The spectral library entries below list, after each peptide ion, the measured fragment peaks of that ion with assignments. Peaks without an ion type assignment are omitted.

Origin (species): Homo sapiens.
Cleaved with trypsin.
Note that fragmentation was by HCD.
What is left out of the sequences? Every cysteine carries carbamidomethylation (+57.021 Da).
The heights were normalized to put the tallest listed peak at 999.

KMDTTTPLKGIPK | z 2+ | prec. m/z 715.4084
129.102 / 789 y1-18;
130.087 / 79 y1-17;
147.113 / 175 y1;
211.144 / 31 internal PL;
226.155 / 321 y2-18;
244.166 / 999 y2;
339.239 / 149 y3-18;
358.142 / 29 b3-17;
375.171 / 94 b3;
388.191 / 45 b7^2;
414.272 / 109 y4;
509.345 / 136 internal PLKGI;
542.366 / 32 y5;
660.305 / 35 b6-18;
678.314 / 41 b6;
752.503 / 167 y7;
1158.650 / 36 a11;
1168.648 / 46 b11-18;
1170.674 / 90 y11;
1186.641 / 304 b11
Confidence: high, 99%

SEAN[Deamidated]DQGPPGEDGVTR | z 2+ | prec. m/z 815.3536
175.119 / 115 y1;
187.071 / 81 internal AN[Deamidated];
189.087 / 239 a2;
217.082 / 470 b2;
244.093 / 85 internal DQ;
270.108 / 58 b3-18;
276.167 / 94 y2;
288.119 / 137 b3;
301.114 / 51 internal DQG;
302.098 / 117 internal AN[Deamidated]D;
359.120 / 49 internal N[Deamidated]DQ;
385.136 / 75 b4-18;
403.146 / 90 b4;
415.704 / 60 y8^2;
430.156 / 47 internal AN[Deamidated]DQ;
432.256 / 383 y4;
464.230 / 343 y9^2;
500.162 / 84 b5-18;
518.173 / 63 b5;
547.283 / 129 y5;
733.348 / 158 y7;
830.401 / 507 y8;
909.443 / 62 y9-18;
927.455 / 846 y9;
984.474 / 999 y10;
1095.508 / 195 y11-17;
1112.533 / 145 y11;
1227.559 / 89 y12;
1342.591 / 44 y13
Confidence: high, 99%

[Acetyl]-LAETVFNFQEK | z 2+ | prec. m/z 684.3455
120.081 / 463 imm. F;
128.107 / 999 a1;
129.102 / 271 y1-18;
147.112 / 160 y1;
173.128 / 130 internal TV-28;
199.144 / 785 a2;
201.123 / 132 internal TV;
209.128 / 366 b2-18;
227.139 / 659 b2;
258.144 / 115 y2-18;
262.118 / 231 internal FN;
276.155 / 108 y2;
356.182 / 264 b3;
386.203 / 153 y3-18;
387.185 / 217 y3-17;
404.213 / 130 y3;
409.186 / 116 internal FNF;
439.217 / 289 b4-18;
551.282 / 381 y4;
665.323 / 402 y5;
812.393 / 759 y6;
911.461 / 260 y7;
1012.507 / 272 y8;
1141.544 / 320 y9;
1212.592 / 106 y10
Confidence: high, 99%

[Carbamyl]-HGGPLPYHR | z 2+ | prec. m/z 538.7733
86.097 / 75 imm. L/I;
110.072 / 999 imm. H;
153.077 / 388 a1;
175.119 / 364 y1;
181.072 / 224 b1;
212.103 / 41 internal GGP;
238.094 / 96 b2;
295.151 / 77 y2-17;
312.178 / 68 y2;
475.240 / 46 y3;
530.259 / 43 prec-17^2;
555.268 / 79 y4-17;
572.294 / 554 y4;
685.373 / 48 y5;
782.432 / 219 y6;
839.451 / 208 y7;
896.473 / 413 y8
Confidence: high, 99%